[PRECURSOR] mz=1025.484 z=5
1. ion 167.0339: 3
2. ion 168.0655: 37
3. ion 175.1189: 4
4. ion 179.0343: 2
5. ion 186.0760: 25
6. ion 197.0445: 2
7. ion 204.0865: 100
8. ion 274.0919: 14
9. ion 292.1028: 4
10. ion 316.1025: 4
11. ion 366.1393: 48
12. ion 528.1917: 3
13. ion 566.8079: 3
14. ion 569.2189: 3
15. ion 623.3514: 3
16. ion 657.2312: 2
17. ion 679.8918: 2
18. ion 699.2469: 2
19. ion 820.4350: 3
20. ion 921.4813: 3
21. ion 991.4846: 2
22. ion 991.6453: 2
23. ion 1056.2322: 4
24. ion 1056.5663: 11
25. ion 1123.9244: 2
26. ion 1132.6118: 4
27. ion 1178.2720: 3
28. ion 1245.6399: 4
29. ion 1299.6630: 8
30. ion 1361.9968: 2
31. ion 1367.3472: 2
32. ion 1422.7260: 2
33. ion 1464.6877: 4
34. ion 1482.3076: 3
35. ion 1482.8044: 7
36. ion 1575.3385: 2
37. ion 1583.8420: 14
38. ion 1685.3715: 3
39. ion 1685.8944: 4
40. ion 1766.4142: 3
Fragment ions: 175.1189 -> y1, 820.4350 -> y7, 921.4813 -> y8, 1132.6118 -> b10, 566.8079 -> b10^2, 623.3514 -> b11^2, 679.8918 -> b12^2, 168.0655 -> HexNAc-2H2O, 186.0760 -> HexNAc-H2O, 204.0865 -> HexNAc, 274.0919 -> NeuAc-H2O, 292.1028 -> NeuAc, 366.1393 -> HexHexNAc, 528.1917 -> Hex2HexNAc, 657.2312 -> HexHexNAcNeuAc, 1056.2322 -> Y1^3, 1123.9244 -> Y2^3, 1482.3076 -> Y0^2, 1583.8420 -> Y1^2, 1685.3715 -> Y2^2, 1766.4142 -> Y3^2, 1056.5663 -> Y1^3 iso1, 1482.8044 -> Y0^2 iso1
Best hit: LSLHRPALEDLLLGSEAN[+2157.7830]LTC[+57.0215]TLTGLR selected as M+2
Certainty: 90%
Calculated mass: 5120.3739 Da; Matched intensity: 85%; Measured neutral mass: 5122.384 Da (M+2 peak); Order taken from the database: L1-D10, L13-L19, C21-L26

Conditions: The sample: material: plasma. Proteolytic enzyme: trypsin. Fragmentation used: HCD.